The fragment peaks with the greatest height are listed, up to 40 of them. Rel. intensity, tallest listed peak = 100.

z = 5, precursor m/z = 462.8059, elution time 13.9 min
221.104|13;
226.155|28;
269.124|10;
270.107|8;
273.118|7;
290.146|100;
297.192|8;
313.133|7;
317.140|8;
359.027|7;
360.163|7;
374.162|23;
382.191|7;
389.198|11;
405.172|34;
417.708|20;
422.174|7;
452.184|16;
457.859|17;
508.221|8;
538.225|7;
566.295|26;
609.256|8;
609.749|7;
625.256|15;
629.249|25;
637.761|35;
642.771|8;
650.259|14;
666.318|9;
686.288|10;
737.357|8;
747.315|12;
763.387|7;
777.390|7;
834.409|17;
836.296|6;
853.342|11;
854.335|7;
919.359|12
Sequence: APKPDGPGGGPGGSH[Carbamidomethyl]MGGNYGDDR
How sure: 0.15
Other candidates: APKPDGPGGGPGGSHM[Carbamidomethyl]GGNYGDDR (prob. 0.10)
Measured neutral mass: 2308.993 Da
Identified fragments for the leading candidate:
m/z 290.146: y2
m/z 405.172: y3
m/z 625.256: y5
m/z 313.133: y5++
m/z 853.342: y8
m/z 297.192: b3
m/z 566.295: b6
m/z 777.390: b9
m/z 389.198: b9++
m/z 834.409: b10
m/z 417.708: b10++
m/z 273.118: y2-NH3
m/z 226.155: internal PK
m/z 269.124: internal GPGG
m/z 270.107: internal PDG

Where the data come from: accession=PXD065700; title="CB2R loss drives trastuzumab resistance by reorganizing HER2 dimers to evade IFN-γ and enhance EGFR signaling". Biological source: Homo sapiens. HEK293T cells stably expressing HER2, HA-tagged CB2R, or both, and wild-type cells, were used in co-immunoprecipitation proteomics to find proteins that interact with each receptor alone or with the HER2-CB2R heterodimer. The work belongs to a study of how CB2R loss drives trastuzumab resistance in HER2+ breast cancer. Sample details: strain: HEK293T; material: cells; genotype: wild type. Peptides were produced with trypsin as the protease. Acquired on Q Exactive with HCD.